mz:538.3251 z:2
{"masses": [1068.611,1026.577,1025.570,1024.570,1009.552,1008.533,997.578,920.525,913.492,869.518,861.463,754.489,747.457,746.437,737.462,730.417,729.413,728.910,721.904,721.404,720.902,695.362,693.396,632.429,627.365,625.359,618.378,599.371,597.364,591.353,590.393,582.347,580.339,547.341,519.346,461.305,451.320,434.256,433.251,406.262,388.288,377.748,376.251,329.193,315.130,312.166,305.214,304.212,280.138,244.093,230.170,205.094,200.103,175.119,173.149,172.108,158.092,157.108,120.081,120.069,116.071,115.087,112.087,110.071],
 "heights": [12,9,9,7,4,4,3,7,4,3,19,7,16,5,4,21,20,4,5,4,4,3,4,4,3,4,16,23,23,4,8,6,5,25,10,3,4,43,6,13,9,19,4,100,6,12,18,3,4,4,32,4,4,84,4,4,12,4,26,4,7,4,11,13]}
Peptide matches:
  [TMTpro]-TLLDPGR (prob. 0.75)
  another sequence or form (prob. 0.25)
Precursor neutral mass: 1074.636 Da
Peak labels: Imm-R-NH3 (112.087), y1-H2O (157.108), y1-NH3 (158.092), y1 (175.119), tag ion (305.214), y3-NH3 (312.166), y3 (329.193), b1 (406.262), b2 (519.346), b3 (632.429), b4 (747.457)

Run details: Organism of origin: Homo sapiens. The proteins underwent trypsin digestion. The instrument was Orbitrap Exploris 480, and the fragmentation method was HCD.